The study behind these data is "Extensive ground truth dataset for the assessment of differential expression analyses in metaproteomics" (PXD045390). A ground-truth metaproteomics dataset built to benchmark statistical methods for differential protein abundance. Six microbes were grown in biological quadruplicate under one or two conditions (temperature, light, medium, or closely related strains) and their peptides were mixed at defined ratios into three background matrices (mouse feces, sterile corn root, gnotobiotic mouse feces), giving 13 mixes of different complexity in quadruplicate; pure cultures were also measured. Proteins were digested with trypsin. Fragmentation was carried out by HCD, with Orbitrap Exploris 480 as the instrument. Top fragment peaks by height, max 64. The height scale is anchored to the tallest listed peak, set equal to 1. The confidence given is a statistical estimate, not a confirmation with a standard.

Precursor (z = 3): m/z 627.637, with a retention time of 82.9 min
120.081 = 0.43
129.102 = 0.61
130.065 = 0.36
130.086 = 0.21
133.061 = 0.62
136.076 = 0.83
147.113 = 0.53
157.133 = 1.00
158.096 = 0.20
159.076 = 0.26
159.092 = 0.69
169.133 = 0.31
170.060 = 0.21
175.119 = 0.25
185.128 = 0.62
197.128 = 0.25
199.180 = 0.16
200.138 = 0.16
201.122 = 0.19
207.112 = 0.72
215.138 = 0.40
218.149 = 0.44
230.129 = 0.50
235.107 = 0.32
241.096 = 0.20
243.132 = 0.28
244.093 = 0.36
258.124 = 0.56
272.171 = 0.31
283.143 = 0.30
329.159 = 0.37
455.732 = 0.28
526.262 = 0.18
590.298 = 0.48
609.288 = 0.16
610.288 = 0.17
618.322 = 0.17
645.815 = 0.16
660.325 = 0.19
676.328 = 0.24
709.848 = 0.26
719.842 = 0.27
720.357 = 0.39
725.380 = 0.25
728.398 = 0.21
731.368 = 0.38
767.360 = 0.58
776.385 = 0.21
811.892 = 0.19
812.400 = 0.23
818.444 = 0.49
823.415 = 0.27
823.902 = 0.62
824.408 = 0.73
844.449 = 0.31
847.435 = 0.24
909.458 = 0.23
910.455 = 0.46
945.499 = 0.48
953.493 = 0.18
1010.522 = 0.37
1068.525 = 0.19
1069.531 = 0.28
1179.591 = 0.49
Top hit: AYLDQAVSELDETDRR (fairly confident)
Formula: C78H125N23O31
Calculated monoisotopic mass: 1879.8912 Da
Intensity explained: 21%
Cleavages seen: 7 of 15
Peaks accounted for: 175.119: y1 +R, 676.328: y5, 610.288: y10++, 645.815: y11++ +A, 709.848: y12++ +Q, 767.360: y13++ +D, 823.902: y14++ +L, 235.107: b2 +AY, 207.112: a2, 136.076: imm Y, 824.408: y14++ iso1
Likely also present: WAALSGDPEDIYKTDAK/3 at m/z 627.31, with 147.113: y1, 218.149: y2, 258.124: b2, 329.159: b3, 725.380: y6, 953.493: y8, 1179.591: y10